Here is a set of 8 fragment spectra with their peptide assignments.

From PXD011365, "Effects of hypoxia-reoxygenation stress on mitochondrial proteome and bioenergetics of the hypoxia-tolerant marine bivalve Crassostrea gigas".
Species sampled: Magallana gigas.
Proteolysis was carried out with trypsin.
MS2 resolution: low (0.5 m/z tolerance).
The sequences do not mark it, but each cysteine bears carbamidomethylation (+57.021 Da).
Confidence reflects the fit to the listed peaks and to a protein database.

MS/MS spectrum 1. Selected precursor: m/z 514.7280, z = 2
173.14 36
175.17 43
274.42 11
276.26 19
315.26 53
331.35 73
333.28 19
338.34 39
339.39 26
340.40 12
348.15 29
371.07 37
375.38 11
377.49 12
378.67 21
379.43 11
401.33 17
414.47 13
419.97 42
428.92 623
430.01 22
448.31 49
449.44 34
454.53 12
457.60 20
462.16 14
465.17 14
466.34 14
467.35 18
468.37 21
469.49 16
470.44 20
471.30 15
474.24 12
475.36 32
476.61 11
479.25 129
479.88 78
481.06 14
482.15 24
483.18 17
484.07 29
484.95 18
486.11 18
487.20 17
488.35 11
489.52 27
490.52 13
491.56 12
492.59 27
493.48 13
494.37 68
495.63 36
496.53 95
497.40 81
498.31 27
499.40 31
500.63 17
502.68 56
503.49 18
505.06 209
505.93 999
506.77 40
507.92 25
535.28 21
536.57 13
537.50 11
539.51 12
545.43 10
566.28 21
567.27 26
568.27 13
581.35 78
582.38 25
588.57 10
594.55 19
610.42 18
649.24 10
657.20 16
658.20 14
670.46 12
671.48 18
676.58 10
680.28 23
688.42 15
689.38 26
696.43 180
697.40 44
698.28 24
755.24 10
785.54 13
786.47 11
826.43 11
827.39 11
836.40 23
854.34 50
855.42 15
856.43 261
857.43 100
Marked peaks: y1 = 175.17 | y3 = 331.35 | y4 = 494.37 | y5 = 581.35 | y6 = 696.43 | y7 = 856.43 | y7++ = 428.92 | y8++ = 479.25 | b2 = 173.14 | b4 = 448.31 | b5 = 535.28 | b8 = 854.34 | b3-H2O = 315.26 | b6-H2O = 680.28 | b8-H2O = 836.40 | parent-H2O++ = 505.93 | y5 iso1 = 582.38 | y6 iso1 = 697.40 | b8 iso1 = 855.42 | y7 iso1 = 857.43
Candidate sequences:
#1 ATCDSYGVR: 0.99

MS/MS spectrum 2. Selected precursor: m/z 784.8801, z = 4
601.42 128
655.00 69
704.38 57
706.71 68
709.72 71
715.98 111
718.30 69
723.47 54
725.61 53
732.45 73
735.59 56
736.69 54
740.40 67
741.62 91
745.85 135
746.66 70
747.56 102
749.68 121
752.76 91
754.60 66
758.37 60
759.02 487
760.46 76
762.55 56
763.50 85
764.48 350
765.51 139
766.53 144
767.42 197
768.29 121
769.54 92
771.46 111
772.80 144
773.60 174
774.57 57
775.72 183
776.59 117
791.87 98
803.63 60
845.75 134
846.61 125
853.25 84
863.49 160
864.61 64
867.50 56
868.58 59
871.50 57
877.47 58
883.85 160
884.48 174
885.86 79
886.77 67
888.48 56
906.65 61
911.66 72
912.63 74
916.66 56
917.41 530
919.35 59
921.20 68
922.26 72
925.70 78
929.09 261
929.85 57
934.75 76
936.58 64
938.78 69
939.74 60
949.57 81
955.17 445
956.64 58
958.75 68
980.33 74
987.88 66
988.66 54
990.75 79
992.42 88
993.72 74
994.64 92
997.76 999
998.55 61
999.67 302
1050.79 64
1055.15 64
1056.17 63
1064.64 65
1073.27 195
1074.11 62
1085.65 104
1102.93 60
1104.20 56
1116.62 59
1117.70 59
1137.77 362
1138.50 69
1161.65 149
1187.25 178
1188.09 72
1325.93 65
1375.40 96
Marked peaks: y5 = 601.42 | y6 = 764.48 | y7 = 863.49 | b18++ = 999.67 | b19++ = 1073.27 | b19+++ = 715.98 | b20++ = 1137.77 | b20+++ = 759.02 | b21++ = 1187.25 | b24++ = 1375.40 | b25+++ = 955.17 | b26+++ = 997.76 | y8 or a9 = 992.42 | y6 iso1 = 765.51 | y7 iso1 = 864.61
Candidate sequences:
#1 VGEDFEEVDKDKSGSLDFFEVYNVLQK: 0.99

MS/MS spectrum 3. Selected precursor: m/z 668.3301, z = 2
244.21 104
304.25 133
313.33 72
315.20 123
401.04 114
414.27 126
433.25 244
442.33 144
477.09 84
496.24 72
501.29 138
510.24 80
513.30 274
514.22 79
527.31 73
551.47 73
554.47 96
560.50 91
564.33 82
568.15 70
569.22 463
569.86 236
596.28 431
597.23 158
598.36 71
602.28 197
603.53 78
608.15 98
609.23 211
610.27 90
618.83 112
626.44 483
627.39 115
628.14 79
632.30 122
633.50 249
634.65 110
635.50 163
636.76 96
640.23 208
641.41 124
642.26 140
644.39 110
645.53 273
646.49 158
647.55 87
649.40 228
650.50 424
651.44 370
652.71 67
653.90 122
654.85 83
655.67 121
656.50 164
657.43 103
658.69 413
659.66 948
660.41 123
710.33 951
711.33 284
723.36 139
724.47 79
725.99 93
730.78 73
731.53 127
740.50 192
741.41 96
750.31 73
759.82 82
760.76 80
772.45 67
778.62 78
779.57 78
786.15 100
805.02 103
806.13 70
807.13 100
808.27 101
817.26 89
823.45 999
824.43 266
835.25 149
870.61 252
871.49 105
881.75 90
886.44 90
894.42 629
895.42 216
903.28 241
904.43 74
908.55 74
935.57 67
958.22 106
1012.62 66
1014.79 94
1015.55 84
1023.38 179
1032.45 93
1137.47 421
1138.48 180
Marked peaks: y2 = 304.25 | y3 = 433.25 | y4 = 596.28 | y5 = 710.33 | y6 = 823.45 | y7 = 894.42 | y8 = 1023.38 | y9 = 1137.47 | y9++ = 569.22 | y10++ = 618.83 | b3 = 313.33 | b4 = 442.33 | b5 = 513.30 | b6 = 626.44 | b7 = 740.50 | b9 = 1032.45 | b5-NH3 = 496.24 | b7-NH3 = 723.36 | b8-NH3 = 886.44 | a4 = 414.27 | parent-H2O++ = 659.66 | b5 iso1 = 514.22 | y4 iso1 = 597.23 | b6 iso1 = 627.39 | y5 iso1 = 711.33 | b7-NH3 iso1 = 724.47 | b7 iso1 = 741.41 | y6 iso1 = 824.43 | y7 iso1 = 895.42 | y9 iso1 = 1138.48
Candidate sequences:
#1 VVNEALNYEER: 0.99

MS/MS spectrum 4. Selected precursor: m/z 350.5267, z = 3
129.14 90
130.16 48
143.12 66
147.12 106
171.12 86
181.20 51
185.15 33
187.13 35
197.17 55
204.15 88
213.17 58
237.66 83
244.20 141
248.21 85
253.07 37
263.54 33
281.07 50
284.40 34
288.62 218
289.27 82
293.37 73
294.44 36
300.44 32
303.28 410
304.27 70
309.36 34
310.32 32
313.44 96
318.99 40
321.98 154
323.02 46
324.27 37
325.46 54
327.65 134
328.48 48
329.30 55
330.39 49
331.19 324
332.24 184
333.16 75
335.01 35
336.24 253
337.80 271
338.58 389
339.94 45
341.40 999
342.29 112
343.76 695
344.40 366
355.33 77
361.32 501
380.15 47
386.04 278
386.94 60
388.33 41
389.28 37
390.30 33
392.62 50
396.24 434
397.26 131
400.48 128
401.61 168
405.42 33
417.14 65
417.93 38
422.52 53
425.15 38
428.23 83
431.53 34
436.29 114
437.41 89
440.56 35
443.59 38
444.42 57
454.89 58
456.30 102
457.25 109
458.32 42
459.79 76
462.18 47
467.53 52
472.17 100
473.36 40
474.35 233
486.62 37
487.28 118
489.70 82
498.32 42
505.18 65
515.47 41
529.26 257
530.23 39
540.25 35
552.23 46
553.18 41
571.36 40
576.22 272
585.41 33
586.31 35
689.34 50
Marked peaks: y1 = 147.12 | y2 = 248.21 | y3 = 361.32 | y4 = 474.35 | y4++ = 237.66 | y6++ = 331.19 | b4 = 505.18 | b5 = 576.22 | b5++ = 288.62 | b6 = 689.34 | y1-H2O = 129.14
Candidate sequences:
#1 KTCDALLTK: 0.95

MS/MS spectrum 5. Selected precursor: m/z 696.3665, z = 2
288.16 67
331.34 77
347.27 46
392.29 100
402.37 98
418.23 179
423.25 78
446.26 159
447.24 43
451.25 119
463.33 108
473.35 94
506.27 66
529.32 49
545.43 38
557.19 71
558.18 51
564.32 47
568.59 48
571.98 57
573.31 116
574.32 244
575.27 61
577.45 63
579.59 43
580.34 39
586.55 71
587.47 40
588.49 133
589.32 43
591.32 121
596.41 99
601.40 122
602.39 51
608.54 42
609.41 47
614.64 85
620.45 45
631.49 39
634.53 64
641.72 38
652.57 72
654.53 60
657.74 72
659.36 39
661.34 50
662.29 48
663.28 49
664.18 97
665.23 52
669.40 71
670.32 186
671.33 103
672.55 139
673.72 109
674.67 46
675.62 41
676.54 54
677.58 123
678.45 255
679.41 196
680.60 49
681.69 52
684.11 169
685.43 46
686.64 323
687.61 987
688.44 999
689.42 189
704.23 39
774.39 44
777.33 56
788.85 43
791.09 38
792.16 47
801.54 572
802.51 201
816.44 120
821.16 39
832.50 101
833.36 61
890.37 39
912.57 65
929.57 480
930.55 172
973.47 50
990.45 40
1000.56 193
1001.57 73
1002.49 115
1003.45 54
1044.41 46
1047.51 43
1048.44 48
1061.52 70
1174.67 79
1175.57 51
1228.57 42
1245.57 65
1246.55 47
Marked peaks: y3 = 331.34 | y4 = 402.37 | y5 = 473.35 | y6 = 601.40 | y7 = 688.44 | y8 = 801.54 | y9 = 929.57 | y10 = 1000.56 | b5 = 463.33 | b6 = 591.32 | b10 = 990.45 | b11 = 1061.52 | b12 = 1174.67 | b13 = 1245.57 | y9-NH3 = 912.57 | b5-NH3 = 446.26 | b6-H2O = 573.31 | b6-NH3 = 574.32 | b8-NH3 = 774.39 | b10-NH3 = 973.47 | b11-NH3 = 1044.41 | b4 or y8-H2O++ = 392.29 | parent-H2O++ = 687.61 | b5-NH3 iso1 = 447.24 | b6-NH3 iso1 = 575.27 | y6 iso1 = 602.39 | y7 iso1 = 689.42 | y8 iso1 = 802.51 | y9 iso1 = 930.55 | y10 iso1 = 1001.57 | b12 iso1 = 1175.57 | b13 iso1 = 1246.55
Candidate sequences:
#1 YGGNAQISQAALAK: 0.99

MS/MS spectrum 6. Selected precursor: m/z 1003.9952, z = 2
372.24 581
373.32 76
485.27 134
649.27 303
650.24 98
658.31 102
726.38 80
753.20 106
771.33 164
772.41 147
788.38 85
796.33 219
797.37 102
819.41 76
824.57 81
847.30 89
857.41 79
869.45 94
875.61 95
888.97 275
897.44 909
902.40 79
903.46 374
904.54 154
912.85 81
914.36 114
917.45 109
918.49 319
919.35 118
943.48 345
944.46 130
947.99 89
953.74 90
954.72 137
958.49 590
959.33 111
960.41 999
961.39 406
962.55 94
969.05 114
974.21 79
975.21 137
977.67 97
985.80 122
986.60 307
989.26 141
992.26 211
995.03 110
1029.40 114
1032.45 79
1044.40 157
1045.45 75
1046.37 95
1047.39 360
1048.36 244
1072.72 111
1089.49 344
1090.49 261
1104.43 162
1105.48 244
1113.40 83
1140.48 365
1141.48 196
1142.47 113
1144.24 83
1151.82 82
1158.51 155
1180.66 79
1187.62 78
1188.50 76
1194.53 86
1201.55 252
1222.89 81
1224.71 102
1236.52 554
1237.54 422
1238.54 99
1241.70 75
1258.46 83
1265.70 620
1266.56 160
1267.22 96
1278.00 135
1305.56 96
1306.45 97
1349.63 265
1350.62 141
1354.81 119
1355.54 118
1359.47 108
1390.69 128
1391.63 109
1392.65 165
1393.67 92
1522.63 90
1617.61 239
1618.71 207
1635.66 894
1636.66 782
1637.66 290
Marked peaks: y3 = 372.24 | y4 = 485.27 | y8 = 903.46 | y9 = 960.41 | y10 = 1089.49 | y11 = 1236.52 | y12 = 1349.63 | b6 = 658.31 | b7 = 771.33 | b8 = 918.49 | b9 = 1047.39 | b10 = 1104.43 | b11 = 1201.55 | b12 = 1258.46 | b13 = 1359.47 | b14 = 1522.63 | b15 = 1635.66 | y7-H2O = 788.38 | b7-H2O = 753.20 | b9-H2O = 1029.40 | b15-H2O = 1617.61 | parent-H2O++ = 995.03 | y3 iso1 = 373.32 | y8 iso1 = 904.54 | b8 iso1 = 919.35 | y9 iso1 = 961.39 | b9 iso1 = 1048.36 | y10 iso1 = 1090.49 | y11 iso1 = 1237.54 | y12 iso1 = 1350.62 | b15-H2O iso1 = 1618.71 | b15 iso1 = 1636.66
Candidate sequences:
#1 VAGDEWLFEGPGTYIPQK: 0.99

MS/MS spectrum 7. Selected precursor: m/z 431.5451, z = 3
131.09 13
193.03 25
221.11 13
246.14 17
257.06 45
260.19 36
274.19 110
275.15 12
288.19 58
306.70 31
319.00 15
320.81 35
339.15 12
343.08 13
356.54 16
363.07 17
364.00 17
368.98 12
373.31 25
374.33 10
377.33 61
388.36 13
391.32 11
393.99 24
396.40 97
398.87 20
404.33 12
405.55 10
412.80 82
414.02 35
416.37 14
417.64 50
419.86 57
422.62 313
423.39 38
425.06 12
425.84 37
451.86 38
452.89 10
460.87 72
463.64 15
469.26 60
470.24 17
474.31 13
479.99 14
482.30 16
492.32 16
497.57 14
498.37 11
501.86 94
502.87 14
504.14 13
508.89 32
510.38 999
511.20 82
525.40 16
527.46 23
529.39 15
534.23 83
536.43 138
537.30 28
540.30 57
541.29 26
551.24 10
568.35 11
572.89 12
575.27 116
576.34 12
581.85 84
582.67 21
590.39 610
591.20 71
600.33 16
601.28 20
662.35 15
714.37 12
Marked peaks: y3 = 469.26 | y4 = 540.30 | y6++ = 396.40 | y7++ = 460.87 | y8++ = 510.38 | y9++ = 590.39 | b2 = 274.19 | b3 = 373.31 | b6++ = 377.33 | b7++ = 412.80 | y3 iso1 = 470.24 | y4 iso1 = 541.29
Candidate sequences:
#1 ICVENHAFFR: 0.99

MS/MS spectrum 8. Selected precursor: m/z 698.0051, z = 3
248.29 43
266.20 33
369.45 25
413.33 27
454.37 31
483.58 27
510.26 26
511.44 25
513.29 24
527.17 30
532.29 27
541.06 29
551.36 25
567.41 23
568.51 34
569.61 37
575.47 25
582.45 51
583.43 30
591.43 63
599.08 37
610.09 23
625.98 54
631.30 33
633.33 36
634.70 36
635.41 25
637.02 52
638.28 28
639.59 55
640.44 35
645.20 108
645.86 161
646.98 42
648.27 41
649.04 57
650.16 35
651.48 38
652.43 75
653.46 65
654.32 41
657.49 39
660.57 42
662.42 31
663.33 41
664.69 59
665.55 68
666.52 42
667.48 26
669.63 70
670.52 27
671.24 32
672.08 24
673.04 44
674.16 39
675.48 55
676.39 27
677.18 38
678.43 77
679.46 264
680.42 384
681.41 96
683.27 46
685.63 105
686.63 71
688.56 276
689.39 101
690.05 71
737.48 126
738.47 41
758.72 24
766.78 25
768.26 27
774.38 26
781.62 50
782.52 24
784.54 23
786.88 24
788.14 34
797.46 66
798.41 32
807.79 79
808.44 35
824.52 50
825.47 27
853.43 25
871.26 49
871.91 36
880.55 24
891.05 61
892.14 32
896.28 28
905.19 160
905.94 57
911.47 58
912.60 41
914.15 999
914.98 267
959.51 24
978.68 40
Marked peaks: y6 = 737.48 | y7 = 824.52 | y8 = 911.47 | y16++ = 914.15 | b2 = 266.20 | b7 = 797.46 | y16-H2O++ = 905.19 | y6 iso1 = 738.47 | b7 iso1 = 798.41 | y7 iso1 = 825.47 | y8 iso1 = 912.60
Candidate sequences:
#1 HKPDGFDQQQSSPLNTHR: 0.99